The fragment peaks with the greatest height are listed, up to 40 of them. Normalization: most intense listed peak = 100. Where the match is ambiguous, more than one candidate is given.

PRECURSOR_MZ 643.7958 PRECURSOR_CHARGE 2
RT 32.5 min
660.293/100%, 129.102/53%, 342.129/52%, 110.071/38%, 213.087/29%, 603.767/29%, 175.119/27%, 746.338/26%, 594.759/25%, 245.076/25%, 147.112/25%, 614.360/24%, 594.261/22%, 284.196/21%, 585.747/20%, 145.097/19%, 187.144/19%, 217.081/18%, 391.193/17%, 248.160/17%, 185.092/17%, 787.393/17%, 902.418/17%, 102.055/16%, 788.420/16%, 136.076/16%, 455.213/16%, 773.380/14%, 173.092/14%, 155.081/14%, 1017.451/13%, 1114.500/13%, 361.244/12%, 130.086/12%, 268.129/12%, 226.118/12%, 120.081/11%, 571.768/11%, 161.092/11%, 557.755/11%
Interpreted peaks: 175.119 y1 | 391.193 y3 | 660.293 y6 | 773.380 y7 | 902.418 y8 | 1017.451 y9 | 1114.500 y10 | 557.755 y10^2 | 173.092 b2 | 155.081 b2-H2O | 145.097 a2 | 342.129 internal PDE | 455.213 internal PDEL | 102.055 immonium E
Plausible peptides:
  TAPDELPGDSER (99%)
Chemical formula: C52H83N15O23
Monoisotopic mass: 1285.5786 Da
Mass error: -1.2 ppm
Intensity explained: 39%
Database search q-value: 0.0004
From protein: Protein KTI12 homolog (EG:39E1.2, O46079)
Residues: 125-136
Organism: Drosophila melanogaster
Observed mass: 1285.577 Da
Residues the ladder does not order: T1-A2, P7-D9, S10-E11

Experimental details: The sample derives from Drosophila melanogaster. Peptides were produced with trypsin as the protease. Peptides were fragmented with HCD and the spectra were recorded on Q Exactive.